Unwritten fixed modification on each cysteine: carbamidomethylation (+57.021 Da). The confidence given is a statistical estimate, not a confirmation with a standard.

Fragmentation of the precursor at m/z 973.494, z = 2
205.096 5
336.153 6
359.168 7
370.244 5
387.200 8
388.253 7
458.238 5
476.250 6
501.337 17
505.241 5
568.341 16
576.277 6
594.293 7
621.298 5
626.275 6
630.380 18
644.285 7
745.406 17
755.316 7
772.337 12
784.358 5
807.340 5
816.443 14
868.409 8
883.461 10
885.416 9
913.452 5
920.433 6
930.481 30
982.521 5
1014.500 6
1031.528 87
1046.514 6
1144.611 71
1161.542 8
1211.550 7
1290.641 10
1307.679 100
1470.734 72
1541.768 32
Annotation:
- b2+, 205.10
- internal-TAY, 336.15
- y3-H2O+, 370.24
- b4-H2O+, 387.20
- y3+, 388.25
- b5-H2O+, 458.24
- b5+, 476.25
- y4+, 501.34
- b6-H2O+, 621.30
- y5+, 630.38
- y6+, 745.41
- b7-H2O+, 784.36
- y7+, 816.44
- y8-NH3+, 913.45
- y8+, 930.48
- y9-NH3+, 1014.50
- y9+, 1031.53
- y10+, 1144.61
- y11-NH3+, 1290.64
- y11+, 1307.68
- y12+, 1470.73
- y13+, 1541.77
Peptide call: FGVTAYYLTNADELQIK
Certainty: 0.99
PTMs: none | Bonds covered: 12 of 16 | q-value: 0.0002 | Order not shown by the fragments: F1-G2, V3-T4, Q15-K17

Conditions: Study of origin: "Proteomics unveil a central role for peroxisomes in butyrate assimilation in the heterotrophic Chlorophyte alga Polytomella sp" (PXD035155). The sample was taken from Polytomella sp. SAG 198.80. Recorded for this sample: strain: SAG 198.80; material: cells; medium: HAP medium with acetate (1 gC/L); time: exponential growth phase. The proteins had been digested by trypsin. The instrument used was Q Exactive HF.